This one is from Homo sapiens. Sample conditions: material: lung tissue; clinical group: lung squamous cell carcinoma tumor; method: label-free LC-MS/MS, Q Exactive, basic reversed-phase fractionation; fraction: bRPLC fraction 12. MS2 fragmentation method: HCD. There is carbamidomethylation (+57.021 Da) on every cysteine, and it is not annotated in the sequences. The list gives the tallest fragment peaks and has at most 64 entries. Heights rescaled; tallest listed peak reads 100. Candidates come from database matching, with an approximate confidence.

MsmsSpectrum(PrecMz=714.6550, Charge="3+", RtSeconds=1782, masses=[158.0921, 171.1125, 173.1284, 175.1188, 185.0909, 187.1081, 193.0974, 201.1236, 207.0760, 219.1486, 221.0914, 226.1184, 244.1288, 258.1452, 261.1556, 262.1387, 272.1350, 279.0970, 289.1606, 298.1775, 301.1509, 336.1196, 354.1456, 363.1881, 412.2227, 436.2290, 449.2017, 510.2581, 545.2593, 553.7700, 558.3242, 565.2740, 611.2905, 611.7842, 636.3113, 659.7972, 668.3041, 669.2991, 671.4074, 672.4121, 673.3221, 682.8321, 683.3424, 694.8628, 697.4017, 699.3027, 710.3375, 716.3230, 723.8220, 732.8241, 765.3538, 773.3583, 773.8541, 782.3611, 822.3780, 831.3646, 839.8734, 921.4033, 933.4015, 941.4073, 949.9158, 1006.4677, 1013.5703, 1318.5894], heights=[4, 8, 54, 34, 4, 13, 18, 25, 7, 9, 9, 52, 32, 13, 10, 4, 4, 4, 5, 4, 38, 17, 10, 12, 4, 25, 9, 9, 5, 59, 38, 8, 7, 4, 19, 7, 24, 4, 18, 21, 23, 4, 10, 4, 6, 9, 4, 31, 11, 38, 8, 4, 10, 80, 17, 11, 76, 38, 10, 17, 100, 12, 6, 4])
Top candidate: (carb)-SLGYDVENDRQGEAEFNR
Est. probability: 99%
Molecular formula: C88H132N28O35 | Calculated monoisotopic mass: 2140.9410 Da | Backbone bonds with an ion: 16 of 17 | From protein: Alpha-actinin-4 (ACTN4, O43707) | Residues: 796-813 | Organism: Homo sapiens | Order taken from the database: R10-Q11
Peak labels: 175.1188 y1, 289.1606 y2, 436.2290 y3, 565.2740 y4, 636.3113 y5, 765.3538 y6, 822.3780 y7, 553.7700 y9++, 611.2905 y10++, 668.3041 y11++, 732.8241 y12++, 782.3611 y13++, 839.8734 y14++, 949.9158 y16++, 1006.4677 y17++, 244.1288 b2, 301.1509 b3, 921.4033 b8, 158.0921 y1-NH3, 272.1350 y2-NH3, 933.4015 y8-NH3, 545.2593 y9-NH3++, 1318.5894 y11-NH3, 659.7972 y11-NH3++, 723.8220 y12-H2O++, 773.3583 y13-H2O++, 773.8541 y13-NH3++, 831.3646 y14-NH3++, 941.4073 y16-NH3++, 226.1184 b2-H2O, 171.1125 int(LG), 193.0974 int(GY-CO), 221.0914 int(GY), 279.0970 int(YD), 336.1196 int(GYD), 449.2017 int(LGYD)